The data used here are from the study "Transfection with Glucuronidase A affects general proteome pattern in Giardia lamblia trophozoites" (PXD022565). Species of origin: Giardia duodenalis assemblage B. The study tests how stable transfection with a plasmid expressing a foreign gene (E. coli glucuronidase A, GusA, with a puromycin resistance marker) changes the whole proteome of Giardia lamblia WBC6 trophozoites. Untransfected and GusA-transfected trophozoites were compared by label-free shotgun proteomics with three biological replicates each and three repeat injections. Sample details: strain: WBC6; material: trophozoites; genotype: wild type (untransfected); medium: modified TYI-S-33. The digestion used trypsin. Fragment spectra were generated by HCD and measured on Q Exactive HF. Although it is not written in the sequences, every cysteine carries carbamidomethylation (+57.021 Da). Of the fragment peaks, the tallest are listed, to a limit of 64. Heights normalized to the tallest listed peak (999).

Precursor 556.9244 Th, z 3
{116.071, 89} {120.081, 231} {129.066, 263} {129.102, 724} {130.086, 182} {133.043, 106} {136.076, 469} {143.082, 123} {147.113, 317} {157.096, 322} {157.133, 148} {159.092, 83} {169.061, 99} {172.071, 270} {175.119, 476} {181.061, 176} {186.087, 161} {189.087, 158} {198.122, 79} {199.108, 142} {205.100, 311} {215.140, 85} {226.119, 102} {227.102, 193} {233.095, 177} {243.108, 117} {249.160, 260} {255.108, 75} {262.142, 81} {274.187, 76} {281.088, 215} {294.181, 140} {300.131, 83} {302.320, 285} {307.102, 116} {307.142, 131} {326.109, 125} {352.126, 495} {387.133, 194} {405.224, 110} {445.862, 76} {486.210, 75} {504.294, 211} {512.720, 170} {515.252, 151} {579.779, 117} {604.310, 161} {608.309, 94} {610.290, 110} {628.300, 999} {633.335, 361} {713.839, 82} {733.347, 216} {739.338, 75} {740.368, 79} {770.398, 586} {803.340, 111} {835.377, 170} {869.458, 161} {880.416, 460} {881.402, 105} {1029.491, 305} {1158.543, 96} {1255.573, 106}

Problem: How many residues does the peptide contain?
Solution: 15 residues in total.

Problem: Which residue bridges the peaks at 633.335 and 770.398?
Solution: A residue mass of 137.059, that of histidine (H), matches the observed gap of 137.063.

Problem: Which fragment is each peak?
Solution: 175.12 y1; 274.19 y2; 405.22 y3; 504.29 y4; 633.34 y5; 770.40 y6; 869.46 y7; 1029.49 y8; 515.25 y8^2+; 1158.54 y9; 579.78 y9^2+; 1255.57 y10; 628.30 y10^2+; 713.84 y12^2+; 129.07 b2; 243.11 b3; 300.13 b4; 387.13 int(PEC); 133.04 immonium C(cam)

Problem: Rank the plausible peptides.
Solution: AGNGNPECVHEVMVR, 0.99